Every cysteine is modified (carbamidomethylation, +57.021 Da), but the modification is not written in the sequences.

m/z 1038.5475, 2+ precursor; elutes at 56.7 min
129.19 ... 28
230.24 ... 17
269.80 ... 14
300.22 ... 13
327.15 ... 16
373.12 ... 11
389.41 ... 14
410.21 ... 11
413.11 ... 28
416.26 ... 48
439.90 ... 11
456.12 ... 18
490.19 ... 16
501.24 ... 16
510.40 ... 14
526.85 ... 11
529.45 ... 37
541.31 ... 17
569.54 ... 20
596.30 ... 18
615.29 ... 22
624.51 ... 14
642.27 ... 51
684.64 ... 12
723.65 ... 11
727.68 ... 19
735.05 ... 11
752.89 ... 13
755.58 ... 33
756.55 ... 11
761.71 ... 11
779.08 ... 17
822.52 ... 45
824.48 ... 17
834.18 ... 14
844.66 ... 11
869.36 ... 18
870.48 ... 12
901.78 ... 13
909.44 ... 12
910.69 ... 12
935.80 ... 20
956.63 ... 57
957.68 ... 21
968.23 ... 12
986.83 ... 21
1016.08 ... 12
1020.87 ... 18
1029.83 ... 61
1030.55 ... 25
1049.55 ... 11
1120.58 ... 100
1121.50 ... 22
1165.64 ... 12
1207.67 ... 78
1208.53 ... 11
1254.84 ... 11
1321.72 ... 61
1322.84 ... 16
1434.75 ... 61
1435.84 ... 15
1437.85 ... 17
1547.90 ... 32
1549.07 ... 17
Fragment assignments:
ion	m/z
b2	230.24
b3	416.26
y4	510.40
b4	529.45
b5-H2O	624.51
b6	755.58
b6 13C	756.55
y8	822.52
b8	956.63
b8 13C	957.68
precursor-H2O 2+	1029.83
y11	1120.58
y11 13C	1121.50
y12	1207.67
y12 13C	1208.53
b11	1254.84
y13	1321.72
y13 13C	1322.84
y14	1434.75
y14 13C	1435.84
y15	1547.90
y15 13C	1549.07
Likeliest peptide: TKWIILNSPSNPSGAAYTR
Conf.: near certain, 99%
PTMs: none | Monoisotopic mass: 2075.0800 Da | Share of listed intensity explained: 53% | Bonds covered: 9 of 18 | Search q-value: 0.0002 | Measured neutral mass: 2075.080 Da | Residues the ladder does not order: T1-K2, P9-N11, P12-A15, A16-R19

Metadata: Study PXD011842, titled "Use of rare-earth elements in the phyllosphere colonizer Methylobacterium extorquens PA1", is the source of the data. The sample analysed here came from Methylorubrum extorquens PA1. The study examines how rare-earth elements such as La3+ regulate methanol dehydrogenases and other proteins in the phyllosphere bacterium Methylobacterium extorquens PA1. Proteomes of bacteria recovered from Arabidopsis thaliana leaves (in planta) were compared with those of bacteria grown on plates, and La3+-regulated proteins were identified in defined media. Proteins were proteolysed with trypsin. MS/MS on Orbitrap Fusion, fragmentation by HCD. Low-resolution MS/MS; allow 0.5 m/z on fragment masses.